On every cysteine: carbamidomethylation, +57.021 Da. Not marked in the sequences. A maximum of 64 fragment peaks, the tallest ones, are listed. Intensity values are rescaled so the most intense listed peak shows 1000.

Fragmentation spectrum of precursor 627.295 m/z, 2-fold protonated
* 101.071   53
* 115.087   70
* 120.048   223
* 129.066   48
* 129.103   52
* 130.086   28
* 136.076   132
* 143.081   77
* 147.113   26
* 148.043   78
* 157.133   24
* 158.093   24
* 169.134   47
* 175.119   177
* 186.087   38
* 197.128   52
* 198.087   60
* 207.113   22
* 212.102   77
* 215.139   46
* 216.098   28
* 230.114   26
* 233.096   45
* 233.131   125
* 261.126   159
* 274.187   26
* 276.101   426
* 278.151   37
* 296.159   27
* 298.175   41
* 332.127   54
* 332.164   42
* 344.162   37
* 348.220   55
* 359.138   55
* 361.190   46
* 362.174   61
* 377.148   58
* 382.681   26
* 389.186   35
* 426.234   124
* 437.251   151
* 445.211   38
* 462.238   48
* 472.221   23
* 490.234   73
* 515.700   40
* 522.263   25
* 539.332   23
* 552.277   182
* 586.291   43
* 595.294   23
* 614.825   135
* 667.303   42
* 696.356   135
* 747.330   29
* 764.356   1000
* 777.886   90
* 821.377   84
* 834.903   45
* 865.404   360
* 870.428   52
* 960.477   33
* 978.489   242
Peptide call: GAM(ox)LTPDDYVR
Assignment confidence: secure, 99%
PTMs: oxidation on M3
Calculated mass: 1252.5758 Da
Share of listed intensity explained: 68%
Cleavages seen: 9 of 10
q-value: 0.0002
Protein's organism: Caulobacter vibrioides
Measured neutral mass: 1252.575 Da
Peptide ends: one end was not made by the enzyme
Residues whose order the peaks leave open: G1-A2
Annotation: 764.356 is y6, 276.101 is b3, 865.404 is y7, 978.489 is y8, 552.277 is y4, 175.119 is y1, 261.126 is internal-M(ox)L, 437.251 is y3, 136.076 is immonium Y, 233.131 is internal-M(ox)L-CO, 426.234 is b5-CH4SO, 212.102 is b3-CH4SO, 490.234 is b5, 362.174 is internal-M(ox)LT, 101.071 is a2, 197.128 is internal-LT-H2O, 462.238 is a5, 129.066 is b2, 361.190 is a4, 215.139 is internal-LT, 332.164 is internal-AM(ox)L, 667.303 is y5, 344.162 is internal-M(ox)LT-H2O, 389.186 is b4, 960.477 is y8-H2O, 747.330 is y6-NH3, 274.187 is y2, 382.681 is y6²⁺, 158.093 is y1-NH3, 595.294 is precursor-CH4SO²⁺, 472.221 is b5-H2O

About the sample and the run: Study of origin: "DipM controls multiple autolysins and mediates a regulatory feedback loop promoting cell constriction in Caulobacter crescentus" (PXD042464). Taxonomy: Caulobacter vibrioides. The sample: strain: NA1000 derivative; material: cells; extract: anti-FLAG co-immunoprecipitation after formaldehyde crosslinking. The digest was prepared with trypsin. Acquired on Q Exactive Plus with HCD.